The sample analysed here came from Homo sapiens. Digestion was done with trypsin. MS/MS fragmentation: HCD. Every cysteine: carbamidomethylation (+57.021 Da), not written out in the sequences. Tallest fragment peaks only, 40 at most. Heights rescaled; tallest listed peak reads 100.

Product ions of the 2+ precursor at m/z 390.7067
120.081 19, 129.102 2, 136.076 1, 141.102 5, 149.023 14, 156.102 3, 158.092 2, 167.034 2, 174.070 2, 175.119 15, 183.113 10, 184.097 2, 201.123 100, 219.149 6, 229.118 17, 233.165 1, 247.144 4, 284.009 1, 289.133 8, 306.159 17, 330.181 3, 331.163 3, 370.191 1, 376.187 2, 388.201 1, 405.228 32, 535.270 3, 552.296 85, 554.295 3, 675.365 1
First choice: DLFVMR (confidence 90%)
Chemical formula: C35H57N9O9S
Mass error: -1.5 ppm
Matched intensity: 85%
Cleavages seen: 4 of 5
Protein's organism: Homo sapiens
Neutral mass: 779.399 Da
Residues whose order the peaks leave open: D1-L2
Peak annotations: 175.119: y1, 306.159: y2, 405.228: y3, 552.296: y4, 229.118: b2, 376.187: b3, 158.092: y1-NH3, 289.133: y2-NH3, 388.201: y3-NH3, 535.270: y4-NH3, 201.123: a2, 219.149: internal-FV-CO, 247.144: internal-FV, 120.081: F immonium